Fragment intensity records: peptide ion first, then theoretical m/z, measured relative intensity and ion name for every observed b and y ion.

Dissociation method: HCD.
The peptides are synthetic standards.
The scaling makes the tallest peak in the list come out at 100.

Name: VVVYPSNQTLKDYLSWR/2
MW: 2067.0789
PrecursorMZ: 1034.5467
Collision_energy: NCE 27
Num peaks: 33
175.119 5 y1
199.144 36 b2
298.213 60 b3
361.198 2 y2
448.230 7 y3
461.276 9 b4
558.329 1 b5
561.314 3 y4
712.370 2 y11 2+
724.378 17 y5
755.886 2 y12 2+
759.404 1 b7
804.412 100 y13 2+
839.405 10 y6
885.944 57 y14 2+
887.462 2 b8
935.478 26 y15 2+
967.500 8 y7
985.013 4 y16 2+
988.510 1 b9
1080.584 6 y8
1101.594 1 b10
1181.631 8 y9
1229.689 1 b11
1309.690 4 y10
1344.716 4 b12
1423.733 3 y11
1507.779 1 b13
1510.765 5 y12
1607.818 53 y13
1620.863 1 b14
1770.881 6 y14
1869.949 2 y15

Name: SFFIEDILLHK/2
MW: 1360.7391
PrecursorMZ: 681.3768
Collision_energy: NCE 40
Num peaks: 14
147.113 30 y1
235.108 100 b2
284.172 88 y2
382.176 29 b3
397.256 30 y3
490.792 2 y8 2+
495.260 2 b4
510.340 18 y4
623.424 14 y5
624.303 2 b5
738.451 14 y6
867.493 29 y7
980.578 16 y8
1127.646 9 y9

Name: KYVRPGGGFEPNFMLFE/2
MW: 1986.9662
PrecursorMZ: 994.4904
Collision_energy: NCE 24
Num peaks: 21
148.060 2 y1
292.166 1 b2
295.129 11 y2
391.234 1 b3
408.213 4 y3
539.253 3 y4
547.335 5 b4
651.833 2 b12 2+
686.322 1 y5
725.367 14 b13 2+
790.888 42 b14 2+
799.377 1 y14 2+
847.430 100 b15 2+
897.417 10 y7
920.964 67 b16 2+
930.443 3 y16 2+
962.521 3 b9
1026.460 1 y8
1091.563 16 b10
1302.659 2 b12
1449.727 2 b13

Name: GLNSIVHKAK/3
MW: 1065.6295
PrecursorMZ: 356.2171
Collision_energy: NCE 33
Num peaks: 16
147.113 41 y1
171.113 32 b2
218.150 42 y2
242.156 16 y4 2+
285.156 2 b3
291.690 24 y5 2+
346.245 84 y3
348.232 8 y6 2+
361.203 2 b7 2+
372.188 1 b4
391.748 21 y7 2+
448.769 11 y8 2+
483.304 100 y4
582.372 95 y5
695.456 23 y6
782.488 10 y7

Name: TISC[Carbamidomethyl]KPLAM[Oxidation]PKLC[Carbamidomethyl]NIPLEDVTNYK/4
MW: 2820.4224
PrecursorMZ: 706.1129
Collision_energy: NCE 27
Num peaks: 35
147.113 4 y1
215.139 31 b2
302.171 2 b3
310.176 6 y2
424.219 6 y3
462.202 3 b4
509.757 2 b9 2+
525.267 17 y4
539.774 80 y9 2+
544.275 4 b14 3+
581.970 3 b15 3+
590.297 5 b5
596.316 1 y10 2+
614.321 3 b16 3+
622.331 2 b11 2+
624.335 14 y5
678.873 2 b12 2+
739.362 25 y6
758.888 8 b13 2+
766.395 12 b20 3+
800.433 4 b7
815.909 72 b14 2+
868.405 43 y7
869.771 11 y22 3+
871.471 7 b8
872.451 30 b15 2+
892.446 2 b23 3+
902.469 3 y15 2+
977.520 3 b17 2+
981.489 22 y8
1018.506 10 b9
1078.542 100 y9
1099.555 1 b19 2+
1116.574 4 y19 2+
1243.654 2 b11

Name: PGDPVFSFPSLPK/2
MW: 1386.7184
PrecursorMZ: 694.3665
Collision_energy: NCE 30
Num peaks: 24
147.113 12 y1
155.081 12 b2
244.166 66 y2
270.108 100 b3
357.250 5 y3
367.161 19 b4
444.282 2 y4
466.230 18 b5
541.334 38 y5
559.816 27 y10 2+
613.298 14 b6
617.329 4 y11 2+
688.403 19 y6
700.330 6 b7
775.435 38 y7
847.398 11 b8
922.503 72 y8
944.451 1 b9
1021.572 16 y9
1031.483 4 b10
1118.625 68 y10
1144.567 7 b11
1233.651 11 y11
1290.673 16 y12

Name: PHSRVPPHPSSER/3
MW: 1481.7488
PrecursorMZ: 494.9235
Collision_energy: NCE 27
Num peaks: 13
175.119 3 y1
235.119 5 b2
288.143 33 y5 2+
337.690 25 b6 2+
386.217 38 b7 2+
453.725 5 y8 2+
454.746 61 b8 2+
478.226 6 y4
575.278 100 y5
577.320 5 b5
624.826 22 y11 2+
693.355 21 y12 2+
908.485 14 b8

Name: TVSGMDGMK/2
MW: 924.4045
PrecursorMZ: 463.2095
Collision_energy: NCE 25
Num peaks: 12
147.113 1 y1
201.123 25 b2
278.153 1 y2
288.155 2 b3
335.175 5 y3
363.151 1 y7 2+
412.686 1 y8 2+
450.202 2 y4
581.242 1 y5
638.264 6 y6
725.296 100 y7
824.364 2 y8

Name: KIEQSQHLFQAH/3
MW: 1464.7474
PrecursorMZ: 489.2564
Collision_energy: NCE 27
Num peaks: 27
156.077 100 y1
227.114 20 y2
242.186 6 b2
293.663 1 b5 2+
308.166 2 y5 2+
355.172 7 y3
371.229 3 b3
376.696 21 y6 2+
426.222 49 b7 2+
440.725 1 y7 2+
482.764 29 b8 2+
484.241 46 y8 2+
502.241 51 y4
548.270 14 y9 2+
556.298 10 b9 2+
586.320 3 b5
612.791 73 y10 2+
615.325 34 y5
620.328 19 b10 2+
655.846 26 b11 2+
669.333 80 y11 2+
714.378 14 b6
752.384 13 y6
851.437 8 b7
880.442 1 y7
967.474 4 y8
1095.533 1 y9

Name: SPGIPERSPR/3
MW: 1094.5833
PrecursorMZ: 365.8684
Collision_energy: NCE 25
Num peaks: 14
175.119 1 y1
185.092 6 b2
242.114 3 b3
258.156 3 y4 2+
272.172 1 y2
322.677 1 y5 2+
355.198 1 b4
359.204 1 y3
371.204 26 y6 2+
427.746 7 y7 2+
456.257 100 y8 2+
461.243 1 b9 2+
504.783 25 y9 2+
741.400 1 y6

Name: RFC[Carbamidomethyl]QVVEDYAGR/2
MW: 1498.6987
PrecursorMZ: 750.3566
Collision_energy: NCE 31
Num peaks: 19
175.119 34 y1
232.140 4 y2
303.178 2 y3
464.207 3 b3
466.241 100 y4
581.268 15 y5
592.266 6 b4
691.334 10 b5
790.403 10 b6
809.379 5 y7
908.447 7 y8
919.445 13 b7
1034.472 84 b8
1036.506 3 y9
1196.536 5 y10
1197.536 10 b9
1268.573 5 b10
1325.594 13 b11
1343.605 15 y11

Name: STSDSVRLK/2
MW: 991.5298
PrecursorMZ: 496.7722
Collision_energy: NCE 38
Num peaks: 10
147.113 64 y1
189.087 29 b2
260.197 8 y2
402.732 7 y7 2+
416.298 10 y3
515.366 14 y4
602.398 64 y5
717.425 52 y6
804.457 100 y7
905.505 6 y8

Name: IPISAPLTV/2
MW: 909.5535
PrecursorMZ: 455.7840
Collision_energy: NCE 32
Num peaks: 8
118.086 20 y1
211.144 100 b2
219.134 11 y2
324.228 34 b3
411.260 8 b4
482.297 12 b5
579.350 3 b6
692.434 6 b7